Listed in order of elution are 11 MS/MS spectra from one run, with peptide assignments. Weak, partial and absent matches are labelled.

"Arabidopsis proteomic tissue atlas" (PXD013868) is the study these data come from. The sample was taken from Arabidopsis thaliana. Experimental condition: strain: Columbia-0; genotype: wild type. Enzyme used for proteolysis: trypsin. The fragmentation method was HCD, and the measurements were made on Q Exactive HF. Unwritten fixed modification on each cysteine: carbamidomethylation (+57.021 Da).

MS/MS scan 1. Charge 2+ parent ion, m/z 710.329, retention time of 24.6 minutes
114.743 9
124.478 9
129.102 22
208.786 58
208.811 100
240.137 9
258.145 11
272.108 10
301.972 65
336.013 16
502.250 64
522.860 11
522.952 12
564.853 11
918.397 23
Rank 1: KETDSEEVPEEK, probability 60% / something unlisted, probability 40%
Fragment matches:
| m/z | ion |
|---|---|
| 129.102 | y1-H2O |
| 240.137 | b2-H2O |
| 258.145 | b2 |
| 502.250 | y4 |
| 918.397 | b8 |

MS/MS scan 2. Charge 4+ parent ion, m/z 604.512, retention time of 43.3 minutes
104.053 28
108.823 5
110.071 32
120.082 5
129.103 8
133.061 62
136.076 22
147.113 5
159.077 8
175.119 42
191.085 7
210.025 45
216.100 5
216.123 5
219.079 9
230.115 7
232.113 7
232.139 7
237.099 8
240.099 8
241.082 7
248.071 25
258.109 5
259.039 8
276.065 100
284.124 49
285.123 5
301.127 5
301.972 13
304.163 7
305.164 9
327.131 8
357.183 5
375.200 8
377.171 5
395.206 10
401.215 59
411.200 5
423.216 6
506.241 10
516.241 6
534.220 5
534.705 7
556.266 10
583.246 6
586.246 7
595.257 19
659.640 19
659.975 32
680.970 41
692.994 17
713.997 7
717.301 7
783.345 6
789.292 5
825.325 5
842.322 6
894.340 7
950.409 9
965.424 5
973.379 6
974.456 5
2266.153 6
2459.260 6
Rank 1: DCVPPREEHVEHM(ox)NYMAER, probability 90%
Elemental formula: C99H151N31O34S3 | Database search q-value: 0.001 | Order not fixed by the main ion series: D1-C2, P4-E11, H12-M13, N14-Y15
Fragment matches:
| m/z | ion |
|---|---|
| 104.053 | imm(M) |
| 110.071 | imm(H) |
| 136.076 | imm(Y) |
| 175.119 | y1 |
| 248.071 | a2 |
| 276.065 | b2 |
| 304.163 | y2 |
| 357.183 | y3-H2O |
| 375.200 | y3 |
| 506.241 | y4 |
| 534.220 | y8++ |
| 680.970 | y16+++ |
| 713.997 | y17+++ |
| 783.345 | y6 |
| 965.424 | b8-H2O |

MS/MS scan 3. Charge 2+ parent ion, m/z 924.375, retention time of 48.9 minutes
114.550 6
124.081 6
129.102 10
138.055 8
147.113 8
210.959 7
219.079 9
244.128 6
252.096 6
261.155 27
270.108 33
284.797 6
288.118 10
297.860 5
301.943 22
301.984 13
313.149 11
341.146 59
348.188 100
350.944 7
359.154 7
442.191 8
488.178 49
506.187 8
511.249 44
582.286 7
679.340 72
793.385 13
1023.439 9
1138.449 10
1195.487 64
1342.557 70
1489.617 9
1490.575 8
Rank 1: ESAAM(ox)FGDDDNPAYSNK, probability 99%
Elemental formula: C76H110N20O32S | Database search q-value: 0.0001 | Order not fixed by the main ion series: E1-A3
Fragment matches:
| m/z | ion |
|---|---|
| 129.102 | y1-H2O |
| 147.113 | y1 |
| 219.079 | internal-AM(ox) |
| 244.128 | y2-NH3 |
| 261.155 | y2 |
| 270.108 | b3-H2O |
| 288.118 | b3 |
| 341.146 | b4-H2O |
| 348.188 | y3 |
| 359.154 | b4 |
| 442.191 | b5-CH4SO |
| 488.178 | b5-H2O |
| 506.187 | b5 |
| 511.249 | y4 |
| 582.286 | y5 |
| 679.340 | y6 |
| 793.385 | y7 |
| 1023.439 | y9 |
| 1138.449 | y10 |
| 1195.487 | y11 |
| 1342.557 | y12 |

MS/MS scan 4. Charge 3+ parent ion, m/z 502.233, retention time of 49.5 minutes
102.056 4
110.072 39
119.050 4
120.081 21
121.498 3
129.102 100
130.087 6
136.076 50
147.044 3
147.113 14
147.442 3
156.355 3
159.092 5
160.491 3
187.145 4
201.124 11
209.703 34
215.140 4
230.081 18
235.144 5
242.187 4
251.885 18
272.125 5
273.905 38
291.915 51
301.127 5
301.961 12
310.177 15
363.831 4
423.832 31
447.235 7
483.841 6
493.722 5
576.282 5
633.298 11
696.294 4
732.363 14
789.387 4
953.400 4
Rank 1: LKYM(ox)DDFEHYK, probability 99%
Elemental formula: C69H97N15O21S | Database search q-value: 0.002 | Order not fixed by the main ion series: L1-K2, Y3-M4, D5-F7
Fragment matches:
| m/z | ion |
|---|---|
| 102.056 | imm(E) |
| 110.072 | imm(H) |
| 120.081 | imm(F) |
| 129.102 | y1-H2O |
| 130.087 | y1-NH3 |
| 136.076 | imm(Y) |
| 147.113 | y1 |
| 242.187 | b2 |
| 310.177 | y2 |
| 447.235 | y3 |
| 576.282 | y4 |
| 953.400 | y7 |

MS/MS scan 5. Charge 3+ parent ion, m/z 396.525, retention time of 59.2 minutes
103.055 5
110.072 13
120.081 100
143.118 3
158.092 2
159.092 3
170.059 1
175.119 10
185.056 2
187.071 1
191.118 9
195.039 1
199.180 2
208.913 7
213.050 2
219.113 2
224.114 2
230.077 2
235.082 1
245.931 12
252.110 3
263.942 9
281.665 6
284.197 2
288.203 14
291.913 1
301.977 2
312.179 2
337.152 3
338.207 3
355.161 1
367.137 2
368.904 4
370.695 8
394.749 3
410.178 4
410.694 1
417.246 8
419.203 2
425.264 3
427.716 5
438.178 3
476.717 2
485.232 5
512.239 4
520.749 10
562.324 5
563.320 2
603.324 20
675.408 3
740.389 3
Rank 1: FADNHWELR, probability 99%
Elemental formula: C54H74N16O15 | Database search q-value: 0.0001 | Order not fixed by the main ion series: none
Fragment matches:
| m/z | ion |
|---|---|
| 110.072 | imm(H) |
| 120.081 | imm(F) |
| 158.092 | y1-NH3 |
| 159.092 | imm(W) |
| 175.119 | y1 |
| 187.071 | internal-AD |
| 191.118 | a2 |
| 219.113 | b2 |
| 224.114 | internal-NH-CO |
| 230.077 | internal-DN |
| 252.110 | internal-NH |
| 288.203 | y2 |
| 367.137 | internal-DNH |
| 370.695 | y5++ |
| 417.246 | y3 |
| 419.203 | y6-NH3++ |
| 427.716 | y6++ |
| 476.717 | y7-NH3++ |
| 485.232 | y7++ |
| 512.239 | y8-NH3++ |
| 520.749 | y8++ |
| 603.324 | y4 |
| 740.389 | y5 |

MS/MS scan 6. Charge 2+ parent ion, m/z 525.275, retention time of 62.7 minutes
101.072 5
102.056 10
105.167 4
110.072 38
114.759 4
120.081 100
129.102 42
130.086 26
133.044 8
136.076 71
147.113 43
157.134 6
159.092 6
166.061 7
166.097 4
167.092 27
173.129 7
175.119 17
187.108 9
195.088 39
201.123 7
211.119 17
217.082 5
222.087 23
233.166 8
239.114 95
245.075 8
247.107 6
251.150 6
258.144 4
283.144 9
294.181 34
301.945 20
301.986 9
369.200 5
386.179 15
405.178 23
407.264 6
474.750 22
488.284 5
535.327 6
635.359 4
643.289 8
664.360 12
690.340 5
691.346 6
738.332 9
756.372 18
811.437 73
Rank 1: THFEQLFK, probability 99%
Elemental formula: C50H72N12O13 | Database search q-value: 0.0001 | Order not fixed by the main ion series: none
Fragment matches:
| m/z | ion |
|---|---|
| 101.072 | imm(Q) |
| 102.056 | imm(E) |
| 110.072 | imm(H) |
| 120.081 | imm(F) |
| 129.102 | y1-H2O |
| 130.086 | y1-NH3 |
| 147.113 | y1 |
| 211.119 | a2 |
| 239.114 | b2 |
| 294.181 | y2 |
| 386.179 | b3 |
| 405.178 | internal-FEQ |
| 407.264 | y3 |
| 474.750 | y7++ |
| 535.327 | y4 |
| 643.289 | b5 |
| 664.360 | y5 |
| 756.372 | b6 |
| 811.437 | y6 |

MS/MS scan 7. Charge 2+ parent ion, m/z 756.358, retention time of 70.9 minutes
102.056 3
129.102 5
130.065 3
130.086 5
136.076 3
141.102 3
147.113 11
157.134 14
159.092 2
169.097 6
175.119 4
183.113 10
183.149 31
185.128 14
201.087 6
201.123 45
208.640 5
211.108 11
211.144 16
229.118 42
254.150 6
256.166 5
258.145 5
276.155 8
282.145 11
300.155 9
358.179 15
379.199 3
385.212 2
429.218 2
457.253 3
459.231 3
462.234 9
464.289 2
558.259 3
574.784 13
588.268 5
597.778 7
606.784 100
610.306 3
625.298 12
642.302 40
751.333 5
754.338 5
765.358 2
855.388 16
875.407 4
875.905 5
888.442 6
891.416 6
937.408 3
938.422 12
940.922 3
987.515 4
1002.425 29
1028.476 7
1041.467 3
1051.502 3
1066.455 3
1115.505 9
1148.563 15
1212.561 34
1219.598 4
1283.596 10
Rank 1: EVAPIM(ox)TEYWEK, probability 99%
Elemental formula: C69H102N14O22S | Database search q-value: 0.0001 | Order not fixed by the main ion series: E1-V2
Fragment matches:
| m/z | ion |
|---|---|
| 102.056 | a1 |
| 129.102 | y1-H2O |
| 130.086 | y1-NH3 |
| 136.076 | imm(Y) |
| 141.102 | internal-AP-CO |
| 147.113 | y1 |
| 159.092 | imm(W) |
| 169.097 | internal-AP |
| 183.149 | internal-PI-CO |
| 201.123 | a2 |
| 211.108 | b2-H2O |
| 211.144 | internal-PI |
| 229.118 | b2 |
| 258.145 | y2-H2O |
| 276.155 | y2 |
| 282.145 | b3-H2O |
| 300.155 | b3 |
| 358.179 | internal-PIM(ox) |
| 379.199 | b4-H2O |
| 429.218 | internal-APIM(ox) |
| 459.231 | internal-PIM(ox)T |
| 462.234 | y3 |
| 558.259 | y8++ |
| 574.784 | y9-CH4SO++ |
| 588.268 | internal-PIM(ox)TE |
| 597.778 | y9-H2O++ |
| 606.784 | y9++ |
| 610.306 | y10-CH4SO++ |
| 625.298 | y4 |
| 642.302 | y10++ |
| 751.333 | internal-PIM(ox)TEY |
| 754.338 | y5 |
| 855.388 | y6 |
| 938.422 | y7-CH4SO |
| 1002.425 | y7 |
| 1115.505 | y8 |
| 1148.563 | y9-CH4SO |
| 1212.561 | y9 |
| 1219.598 | y10-CH4SO |
| 1283.596 | y10 |

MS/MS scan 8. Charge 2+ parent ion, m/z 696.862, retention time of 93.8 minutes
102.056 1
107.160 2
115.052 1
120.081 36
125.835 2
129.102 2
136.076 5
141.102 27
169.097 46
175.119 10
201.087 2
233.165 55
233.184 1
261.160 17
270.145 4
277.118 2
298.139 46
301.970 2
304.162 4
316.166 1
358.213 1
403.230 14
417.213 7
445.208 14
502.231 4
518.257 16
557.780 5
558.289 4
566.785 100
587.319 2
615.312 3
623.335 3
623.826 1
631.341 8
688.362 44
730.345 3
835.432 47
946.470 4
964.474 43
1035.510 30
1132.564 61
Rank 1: FLPAEFGIDVER, probability 99%
Elemental formula: C65H97N15O19 | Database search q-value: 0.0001 | Order not fixed by the main ion series: F1-L2
Fragment matches:
| m/z | ion |
|---|---|
| 102.056 | imm(E) |
| 120.081 | imm(F) |
| 141.102 | internal-PA-CO |
| 169.097 | internal-PA |
| 175.119 | y1 |
| 201.087 | internal-AE |
| 233.165 | a2 |
| 261.160 | b2 |
| 277.118 | internal-EF |
| 298.139 | internal-PAE |
| 304.162 | y2 |
| 358.213 | b3 |
| 403.230 | y3 |
| 445.208 | internal-PAEF |
| 502.231 | internal-PAEFG |
| 518.257 | y4 |
| 557.780 | y10-H2O++ |
| 558.289 | b5 |
| 566.785 | y10++ |
| 615.312 | internal-PAEFGI |
| 631.341 | y5 |
| 688.362 | y6 |
| 835.432 | y7 |
| 946.470 | y8-H2O |
| 964.474 | y8 |
| 1035.510 | y9 |
| 1132.564 | y10 |

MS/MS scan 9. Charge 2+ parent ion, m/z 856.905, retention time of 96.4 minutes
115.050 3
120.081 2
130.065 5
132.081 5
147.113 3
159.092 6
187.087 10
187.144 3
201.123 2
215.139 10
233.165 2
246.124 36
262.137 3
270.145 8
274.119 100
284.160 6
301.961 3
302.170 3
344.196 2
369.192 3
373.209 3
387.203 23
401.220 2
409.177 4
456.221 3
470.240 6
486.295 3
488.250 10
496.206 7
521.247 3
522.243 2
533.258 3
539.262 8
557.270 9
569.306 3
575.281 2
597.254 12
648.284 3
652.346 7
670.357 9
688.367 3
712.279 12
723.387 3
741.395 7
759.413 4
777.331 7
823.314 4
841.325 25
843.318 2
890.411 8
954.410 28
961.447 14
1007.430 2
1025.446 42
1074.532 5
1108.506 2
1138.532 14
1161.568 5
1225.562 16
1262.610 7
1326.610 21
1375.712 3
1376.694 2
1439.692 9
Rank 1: SWLTSLAIEDTSM(ox)DK, probability 99%
Elemental formula: C73H117N17O28S | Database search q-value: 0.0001 | Order not fixed by the main ion series: S1-W2
Fragment matches:
| m/z | ion |
|---|---|
| 147.113 | y1 |
| 159.092 | imm(W) |
| 187.144 | internal-LT-CO |
| 201.123 | internal-SL |
| 215.139 | internal-LT |
| 246.124 | a2 |
| 262.137 | y2 |
| 274.119 | b2 |
| 284.160 | internal-LTS-H2O |
| 302.170 | internal-LTS |
| 369.192 | b3-H2O |
| 373.209 | internal-TSLA |
| 387.203 | b3 |
| 401.220 | internal-WLT |
| 409.177 | y3 |
| 470.240 | b4-H2O |
| 488.250 | b4 |
| 496.206 | y4 |
| 533.258 | y5-CH4SO |
| 557.270 | b5-H2O |
| 575.281 | b5 |
| 597.254 | y5 |
| 648.284 | y6-CH4SO |
| 670.357 | b6-H2O |
| 688.367 | b6 |
| 712.279 | y6 |
| 741.395 | b7-H2O |
| 777.331 | y7-CH4SO |
| 823.314 | y7-H2O |
| 841.325 | y7 |
| 890.411 | y8-CH4SO |
| 954.410 | y8 |
| 961.447 | y9-CH4SO |
| 1007.430 | y9-H2O |
| 1025.446 | y9 |
| 1074.532 | y10-CH4SO |
| 1138.532 | y10 |
| 1161.568 | y11-CH4SO |
| 1225.562 | y11 |
| 1262.610 | y12-CH4SO |
| 1326.610 | y12 |
| 1439.692 | y13 |

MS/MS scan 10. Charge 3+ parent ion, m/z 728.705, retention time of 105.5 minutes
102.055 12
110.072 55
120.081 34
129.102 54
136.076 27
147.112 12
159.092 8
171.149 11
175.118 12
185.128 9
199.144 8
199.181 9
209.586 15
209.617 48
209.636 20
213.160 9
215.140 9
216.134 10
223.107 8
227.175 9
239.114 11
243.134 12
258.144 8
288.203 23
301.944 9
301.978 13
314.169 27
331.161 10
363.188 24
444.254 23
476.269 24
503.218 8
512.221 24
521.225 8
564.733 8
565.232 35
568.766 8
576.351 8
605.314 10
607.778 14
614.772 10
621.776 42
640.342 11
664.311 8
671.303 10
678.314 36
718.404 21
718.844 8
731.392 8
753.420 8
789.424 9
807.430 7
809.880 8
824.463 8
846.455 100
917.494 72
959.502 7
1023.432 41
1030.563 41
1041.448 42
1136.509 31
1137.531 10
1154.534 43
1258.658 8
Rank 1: GGELTHDETTIIAGALELSEK, probability 99%
Elemental formula: C93H154N24O36 | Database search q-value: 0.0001 | Order not fixed by the main ion series: G1-T10, S19-E20
Fragment matches:
| m/z | ion |
|---|---|
| 102.055 | imm(E) |
| 110.072 | imm(H) |
| 129.102 | y1-H2O |
| 147.112 | y1 |
| 185.128 | internal-IA |
| 199.181 | internal-II-CO |
| 215.140 | internal-LT |
| 227.175 | internal-II |
| 239.114 | internal-TH |
| 243.134 | internal-EL |
| 258.144 | y2-H2O |
| 314.169 | internal-ALE |
| 363.188 | y3 |
| 476.269 | y4 |
| 512.221 | b10-H2O++ |
| 521.225 | b10++ |
| 568.766 | b11-H2O++ |
| 605.314 | y5 |
| 718.404 | y6 |
| 789.424 | y7 |
| 846.455 | y8 |
| 917.494 | y9 |
| 1023.432 | b10-H2O |
| 1030.563 | y10 |
| 1041.448 | b10 |
| 1136.509 | b11-H2O |
| 1154.534 | b11 |

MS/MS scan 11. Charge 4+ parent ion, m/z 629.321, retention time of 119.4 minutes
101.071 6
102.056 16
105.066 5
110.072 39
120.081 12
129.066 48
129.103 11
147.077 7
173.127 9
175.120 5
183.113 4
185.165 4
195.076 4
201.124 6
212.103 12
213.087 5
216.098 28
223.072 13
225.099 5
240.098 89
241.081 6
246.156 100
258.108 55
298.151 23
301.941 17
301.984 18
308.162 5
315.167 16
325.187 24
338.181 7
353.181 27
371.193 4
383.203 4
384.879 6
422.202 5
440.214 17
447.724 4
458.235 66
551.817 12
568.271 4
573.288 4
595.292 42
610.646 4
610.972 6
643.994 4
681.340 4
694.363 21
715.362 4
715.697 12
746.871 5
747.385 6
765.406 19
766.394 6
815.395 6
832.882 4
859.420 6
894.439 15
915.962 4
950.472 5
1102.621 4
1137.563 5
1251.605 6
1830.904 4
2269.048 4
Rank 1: EQISQVLSHIQDEIEAVHPDAR, probability 99%
Elemental formula: C107H172N32O38 | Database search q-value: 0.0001 | Order not fixed by the main ion series: E1-Q2, S4-V6, L7-S8, I10-Q11, D12-I14, P19-D20
Fragment matches:
| m/z | ion |
|---|---|
| 101.071 | imm(Q) |
| 102.056 | a1 |
| 110.072 | imm(H) |
| 173.127 | internal-IS-CO |
| 175.120 | y1 |
| 183.113 | internal-IS-H2O |
| 201.124 | internal-IS |
| 213.087 | internal-PD |
| 216.098 | internal-SQ |
| 225.099 | internal-SH |
| 240.098 | b2-H2O |
| 241.081 | b2-NH3 |
| 246.156 | y2 |
| 258.108 | b2 |
| 298.151 | y5++ |
| 315.167 | internal-SQV |
| 338.181 | internal-LSH |
| 353.181 | b3-H2O |
| 371.193 | b3 |
| 383.203 | y7++ |
| 440.214 | b4-H2O |
| 447.724 | y8++ |
| 458.235 | y4 |
| 568.271 | b5-H2O |
| 595.292 | y5 |
| 610.646 | y16+++ |
| 681.340 | b12-NH3++ |
| 694.363 | y6 |
| 715.362 | y19+++ |
| 746.871 | y13++ |
| 747.385 | y7-H2O |
| 765.406 | y7 |
| 815.395 | y14++ |
| 894.439 | y8 |
| 1251.605 | y11 |